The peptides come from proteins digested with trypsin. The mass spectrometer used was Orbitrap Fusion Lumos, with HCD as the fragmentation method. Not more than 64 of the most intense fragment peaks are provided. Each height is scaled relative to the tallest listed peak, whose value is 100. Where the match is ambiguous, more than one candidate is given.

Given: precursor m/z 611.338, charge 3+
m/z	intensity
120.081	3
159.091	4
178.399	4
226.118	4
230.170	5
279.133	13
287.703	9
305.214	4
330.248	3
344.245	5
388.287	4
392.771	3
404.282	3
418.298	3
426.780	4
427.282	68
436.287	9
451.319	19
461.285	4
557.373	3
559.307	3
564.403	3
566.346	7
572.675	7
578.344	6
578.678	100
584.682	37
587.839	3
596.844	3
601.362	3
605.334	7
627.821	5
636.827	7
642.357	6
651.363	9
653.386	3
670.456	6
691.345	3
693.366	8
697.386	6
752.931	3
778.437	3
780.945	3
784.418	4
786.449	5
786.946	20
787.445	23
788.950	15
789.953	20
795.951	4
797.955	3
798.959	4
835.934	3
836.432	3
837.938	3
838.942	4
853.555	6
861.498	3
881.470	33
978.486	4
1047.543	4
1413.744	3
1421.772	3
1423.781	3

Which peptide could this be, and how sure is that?
#1 (+304.21)-LRLPS(+79.97)PSMDK(+304.21) (confidence 99%)

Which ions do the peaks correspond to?
451.319 [y1], 566.346 [y2], 697.386 [y3], 784.418 [y4], 881.470 [y5], 418.298 [b1], 287.703 [b2++], 344.245 [b3++], 392.771 [b4++], 691.345 [b9++], 1047.543 [y7-H3PO4], 557.373 [b2-NH3], 670.456 [b3-NH3], 853.555 [b5-H3PO4], 427.282 [b5-H3PO4++], 559.307 [b7-H2O++], 642.357 [b9-H3PO4++], 578.678 [parent-H3PO4+++], 605.334 [parent-H2O+++], 305.214 [intact tag]

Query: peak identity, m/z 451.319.
The ion at m/z 451.319 is y1, corresponding to the last residue (K), charge 1+.

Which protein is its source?
E3 ubiquitin-protein ligase TRIM36 (TRIM36, Q9NQ86), residues 83 to 92.